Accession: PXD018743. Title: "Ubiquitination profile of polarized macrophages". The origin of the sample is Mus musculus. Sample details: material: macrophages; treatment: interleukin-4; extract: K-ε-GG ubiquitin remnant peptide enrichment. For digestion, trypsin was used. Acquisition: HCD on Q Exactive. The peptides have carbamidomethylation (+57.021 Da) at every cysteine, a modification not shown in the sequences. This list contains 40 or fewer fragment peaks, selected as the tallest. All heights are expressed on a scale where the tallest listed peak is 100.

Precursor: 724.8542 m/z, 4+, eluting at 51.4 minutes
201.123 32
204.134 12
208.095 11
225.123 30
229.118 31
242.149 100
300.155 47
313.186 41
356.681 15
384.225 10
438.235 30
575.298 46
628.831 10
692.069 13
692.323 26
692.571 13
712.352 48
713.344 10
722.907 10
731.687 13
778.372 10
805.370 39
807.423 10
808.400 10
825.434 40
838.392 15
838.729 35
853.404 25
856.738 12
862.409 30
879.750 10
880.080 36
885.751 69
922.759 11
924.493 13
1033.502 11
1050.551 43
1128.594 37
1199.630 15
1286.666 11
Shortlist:
- LQAAVGTHEHFNSW(+31.99)SAGFVIHHYAGK, probability 0.85
Molecular formula: C132H186N38O37
Theoretical neutral mass: 2895.3841 Da
Explained intensity: 62%
Backbone bonds with an ion: 14 of 25
Protein: Unconventional myosin-If (Myo1f, P70248)
Protein positions: 483-508
Organism: Mus musculus
Neutral mass: 2895.388 Da
Residues the ladder does not order: L1-Q2, G6-F11, N12-W14, G17-F18, Y23-A24, G25-K26
Peak annotations:
- 204.13: y2
- 225.12: b2-NH3
- 242.15: b2
- 313.19: b3
- 356.68: y6++
- 384.23: b4
- 438.24: y4
- 575.30: y5
- 712.35: y6
- 805.37: y21+++
- 808.40: y7-NH3
- 825.43: y7
- 838.39: y22+++
- 838.73: y22+++ 13C
- 853.40: y15++
- 885.75: y24+++
- 924.49: y8
- 1128.59: y10
- 1199.63: y11
- 1286.67: y12